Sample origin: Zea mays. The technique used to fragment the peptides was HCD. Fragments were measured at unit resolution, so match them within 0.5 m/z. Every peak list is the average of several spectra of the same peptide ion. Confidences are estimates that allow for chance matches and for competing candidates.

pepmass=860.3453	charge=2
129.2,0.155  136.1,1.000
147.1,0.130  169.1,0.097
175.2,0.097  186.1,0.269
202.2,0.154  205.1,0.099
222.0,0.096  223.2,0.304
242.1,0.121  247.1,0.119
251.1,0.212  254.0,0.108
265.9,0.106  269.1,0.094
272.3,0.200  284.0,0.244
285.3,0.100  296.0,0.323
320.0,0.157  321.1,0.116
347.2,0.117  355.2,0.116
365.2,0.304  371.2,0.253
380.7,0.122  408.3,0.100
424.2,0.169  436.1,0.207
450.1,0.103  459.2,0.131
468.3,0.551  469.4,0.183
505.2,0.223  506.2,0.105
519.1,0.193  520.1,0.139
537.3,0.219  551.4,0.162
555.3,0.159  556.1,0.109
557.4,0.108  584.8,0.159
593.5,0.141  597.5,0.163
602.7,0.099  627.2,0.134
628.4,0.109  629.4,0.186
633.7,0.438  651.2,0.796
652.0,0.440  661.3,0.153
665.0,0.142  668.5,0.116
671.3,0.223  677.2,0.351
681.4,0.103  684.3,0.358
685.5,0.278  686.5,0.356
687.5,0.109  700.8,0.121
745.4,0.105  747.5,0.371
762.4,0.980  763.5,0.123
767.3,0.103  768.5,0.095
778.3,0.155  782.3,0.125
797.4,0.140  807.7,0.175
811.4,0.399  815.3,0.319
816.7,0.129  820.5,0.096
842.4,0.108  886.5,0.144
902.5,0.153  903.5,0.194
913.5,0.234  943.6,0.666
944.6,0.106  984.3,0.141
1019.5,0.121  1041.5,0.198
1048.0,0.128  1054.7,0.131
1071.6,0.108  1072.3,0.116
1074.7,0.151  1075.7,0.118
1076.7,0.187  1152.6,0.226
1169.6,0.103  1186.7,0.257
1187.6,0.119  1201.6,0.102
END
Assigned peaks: 147.1: y1+; 284.0: y2+; 371.2: y3+; 468.3: y4+; 782.3: y6+; 913.5: y7+; 984.3: y8+; 1041.5: y9+; 1169.6: y10+; 251.1: b2+; 365.2: b3+; 436.1: b4+; 551.4: b5+; 537.3: y5-H3PO4+; 684.3: y6-H3PO4+; 815.3: y7-H3PO4+; 886.5: y8-H3PO4+; 943.6: y9-H3PO4+; 1071.6: y10-H3PO4+; 686.5: y13-H3PO4++; 347.2: b3-H2O+; 661.3: b6-H2O+; 223.2: a2+; 408.3: a4+ or y7-H3PO4++; 811.4: p-H3PO4++; 469.4: y4+ M+1; 944.6: y9-H3PO4+ M+1
Suggested sequence: YSNADQGAMFS(ph)PSHK
Chance of being right: 99%
Elemental formula: C70H103N20O27PS
Calculated mass: 1718.6760 Da
Intensity explained: 32%
Backbone bonds with an ion: 12 of 14
Order not fixed by the main ion series: Y1-S2, F10-S11